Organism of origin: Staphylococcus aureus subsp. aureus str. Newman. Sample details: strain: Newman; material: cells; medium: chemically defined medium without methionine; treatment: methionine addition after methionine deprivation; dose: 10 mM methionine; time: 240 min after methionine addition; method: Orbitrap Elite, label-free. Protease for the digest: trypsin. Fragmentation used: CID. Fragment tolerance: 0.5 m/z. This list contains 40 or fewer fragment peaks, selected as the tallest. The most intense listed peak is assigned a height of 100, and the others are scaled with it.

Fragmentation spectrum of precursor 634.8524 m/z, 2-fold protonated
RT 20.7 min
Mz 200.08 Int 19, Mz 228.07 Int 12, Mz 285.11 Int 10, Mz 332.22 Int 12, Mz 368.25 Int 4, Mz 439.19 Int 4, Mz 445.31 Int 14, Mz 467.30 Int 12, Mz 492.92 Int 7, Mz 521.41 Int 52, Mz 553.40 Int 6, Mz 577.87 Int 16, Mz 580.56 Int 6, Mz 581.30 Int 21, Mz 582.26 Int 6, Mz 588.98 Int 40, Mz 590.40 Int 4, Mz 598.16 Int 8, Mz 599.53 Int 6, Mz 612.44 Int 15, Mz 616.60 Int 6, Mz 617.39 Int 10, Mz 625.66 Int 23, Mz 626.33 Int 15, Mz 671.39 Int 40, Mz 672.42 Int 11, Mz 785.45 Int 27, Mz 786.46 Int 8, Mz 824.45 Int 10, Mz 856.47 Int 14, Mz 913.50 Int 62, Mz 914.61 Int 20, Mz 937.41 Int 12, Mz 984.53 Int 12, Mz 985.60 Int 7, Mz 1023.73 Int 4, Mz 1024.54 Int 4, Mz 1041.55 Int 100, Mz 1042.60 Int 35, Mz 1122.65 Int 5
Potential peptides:
#1 (cam)-GLGAGANPEIGKK 70%
Peak annotations: 1041.55 [y(11)]; 913.50 [y(9)]; 521.41 [y(11) 2+]; 671.39 [y(6)]; 1042.60 [y(11) isotope]; 785.45 [y(7)]; 625.66 [prec-H2O 2+]; 581.30 [b(7)-NH3]; 914.61 [y(9) isotope]; 200.08 [a(2)]; 577.87 [y(12) 2+]; 856.47 [y(8)]; 445.31 [y(4)]; 228.07 [b(2)]; 984.53 [y(10)]; 937.41 [b(10)]; 332.22 [y(3)]; 672.42 [y(6) isotope]; 285.11 [b(3)]; 824.45 [b(9)]; 598.16 [b(7)]; 786.46 [y(7) isotope]; 985.60 [y(10) isotope]; 492.92 [y(10) 2+]; 582.26 [b(7)-NH3 isotope]; 1122.65 [b(12)]